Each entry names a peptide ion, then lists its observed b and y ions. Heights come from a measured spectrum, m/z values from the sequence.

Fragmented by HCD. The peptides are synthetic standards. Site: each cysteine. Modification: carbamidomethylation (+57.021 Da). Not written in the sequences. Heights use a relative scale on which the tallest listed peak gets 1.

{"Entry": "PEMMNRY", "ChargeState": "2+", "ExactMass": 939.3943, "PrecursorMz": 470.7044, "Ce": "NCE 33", "masses": [182.081, 227.103, 338.182, 358.143, 380.167, 452.225, 583.266, 714.306, 843.349], "heights": [0.070, 0.360, 0.030, 0.060, 0.020, 0.110, 0.300, 1.000, 0.960], "label": ["y1", "b2", "y2", "b3", "b6++", "y3", "y4", "y5", "y6"]}

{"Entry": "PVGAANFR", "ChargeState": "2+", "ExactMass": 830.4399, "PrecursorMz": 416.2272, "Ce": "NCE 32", "masses": [175.119, 197.128, 254.150, 322.187, 436.230, 507.267, 578.305, 635.326, 734.394], "heights": [0.100, 0.090, 0.040, 0.020, 0.020, 0.060, 0.060, 1.000, 0.400], "label": ["y1", "b2", "b3", "y2", "y3", "y4", "y5", "y6", "y7"]}

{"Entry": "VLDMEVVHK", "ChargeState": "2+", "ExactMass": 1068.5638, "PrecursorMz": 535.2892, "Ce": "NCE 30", "masses": [147.113, 213.160, 284.172, 328.187, 371.699, 383.240, 429.213, 459.227, 482.309, 485.755, 588.270, 611.351, 687.338, 742.392, 857.419, 923.466, 970.503], "heights": [0.050, 0.260, 0.260, 0.140, 0.030, 0.100, 0.060, 0.010, 0.080, 0.150, 0.030, 0.130, 0.020, 0.200, 1.000, 0.010, 0.220], "label": ["y1", "b2", "y2", "b3", "y6++", "y3", "y7++", "b4", "y4", "y8++", "b5", "y5", "b6", "y6", "y7", "b8", "y8"]}